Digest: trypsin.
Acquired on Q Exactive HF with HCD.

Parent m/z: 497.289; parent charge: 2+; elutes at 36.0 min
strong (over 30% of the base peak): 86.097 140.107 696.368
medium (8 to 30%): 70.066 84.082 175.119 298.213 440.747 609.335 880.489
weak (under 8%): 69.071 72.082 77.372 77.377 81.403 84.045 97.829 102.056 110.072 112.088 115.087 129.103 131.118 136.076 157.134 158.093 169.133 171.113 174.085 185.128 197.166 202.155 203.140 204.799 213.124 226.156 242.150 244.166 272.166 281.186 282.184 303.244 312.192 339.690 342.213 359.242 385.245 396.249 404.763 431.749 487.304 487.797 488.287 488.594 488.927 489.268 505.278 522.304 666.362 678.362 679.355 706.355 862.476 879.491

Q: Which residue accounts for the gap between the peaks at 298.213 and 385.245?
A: Measured gap 87.032 versus residue mass 87.032: a match to serine (S).

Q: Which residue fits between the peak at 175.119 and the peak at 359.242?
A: It works out to 184.123, which fits lysine (K) with propionylation (residue mass 184.121).

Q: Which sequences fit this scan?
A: IK[+56.0262]SSYK[+56.0262]R [0.90]

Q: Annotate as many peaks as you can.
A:
m/z 86.097: immonium L/I
m/z 112.088: immonium R-NH3
m/z 136.076: immonium Y
m/z 158.093: y1-NH3
m/z 175.119: y1
m/z 281.186: b2-NH3
m/z 298.213: b2
m/z 342.213: y2-NH3
m/z 359.242: y2
m/z 385.245: b3
m/z 440.747: y6^2
m/z 488.287: parent-H2O^2
m/z 505.278: y3-NH3
m/z 522.304: y3
m/z 609.335: y4
m/z 678.362: y5-H2O
m/z 696.368: y5
m/z 862.476: y6-H2O
m/z 880.489: y6